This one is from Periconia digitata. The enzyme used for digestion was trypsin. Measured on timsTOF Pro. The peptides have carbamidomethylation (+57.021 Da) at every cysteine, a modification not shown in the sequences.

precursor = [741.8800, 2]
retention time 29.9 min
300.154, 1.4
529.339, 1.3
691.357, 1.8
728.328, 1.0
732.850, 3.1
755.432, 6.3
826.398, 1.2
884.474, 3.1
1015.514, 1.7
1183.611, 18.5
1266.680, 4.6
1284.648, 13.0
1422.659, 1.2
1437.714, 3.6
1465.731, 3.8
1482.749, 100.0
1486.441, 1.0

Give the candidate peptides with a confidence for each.
1. TPTPAMEPEQLLR (confidence 0.99)

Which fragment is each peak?
1482.749 (precursor), 1183.611 (y10), 1284.648 (y11), 755.432 (y6), 884.474 (y7), 691.357 (y12²⁺), 1015.514 (y8), 300.154 (b3), 529.339 (y4), 728.328 (b7)